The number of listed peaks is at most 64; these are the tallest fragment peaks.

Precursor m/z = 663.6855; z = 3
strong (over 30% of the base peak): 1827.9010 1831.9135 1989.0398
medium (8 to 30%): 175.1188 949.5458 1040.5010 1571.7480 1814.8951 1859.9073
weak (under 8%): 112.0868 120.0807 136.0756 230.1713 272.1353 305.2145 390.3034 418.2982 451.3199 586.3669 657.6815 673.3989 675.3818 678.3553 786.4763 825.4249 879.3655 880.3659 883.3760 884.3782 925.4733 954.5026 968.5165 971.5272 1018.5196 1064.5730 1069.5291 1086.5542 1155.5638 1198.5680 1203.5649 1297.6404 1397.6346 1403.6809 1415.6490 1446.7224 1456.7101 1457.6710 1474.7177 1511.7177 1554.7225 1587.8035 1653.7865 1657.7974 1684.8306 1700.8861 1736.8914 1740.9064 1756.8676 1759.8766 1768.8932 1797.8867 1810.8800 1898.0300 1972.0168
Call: (+304.21)-LPC(+57.02)VEDYLSAILNR with a sodium ion in place of a proton (+21.982 Da) (unlocalised)
Chance of being right: 0.90
Source protein: Albumin (Alb, P02770); Protein positions: 470-483
Peak identities:
112.0868,immonium R-NH3
136.0756,immonium Y
175.1188,y1
272.1353,y2-NH3
305.2145,cleaved tag
390.3034,a1
418.2982,b1
586.3669,y5
657.6815,p-H2O+++
673.3989,y6
675.3818,b3
786.4763,y7
925.4733,b5
949.5458,y8
1040.5010,b6
1064.5730,y9
1198.5680,y10-NH3
1203.5649,b7
1297.6404,y11-NH3
1403.6809,b9
1446.7224,a10
1456.7101,b10-H2O
1457.6710,y12-NH3
1474.7177,b10
1554.7225,y13-NH3
1571.7480,y13
1587.8035,b11
1700.8861,b12
1797.8867,b13-NH3
1989.0398,p

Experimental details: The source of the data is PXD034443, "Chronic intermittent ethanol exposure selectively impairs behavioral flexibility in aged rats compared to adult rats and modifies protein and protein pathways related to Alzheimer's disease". Taxonomy: Rattus norvegicus. Conditions of this sample: material: hippocampus; time: aged (70 weeks old at start); tmt mix: ethanol gavage and water gavage rats; fraction: 18. Peptides were generated by digestion with trypsin. The mass spectrometer used for acquisition was Q Exactive HF.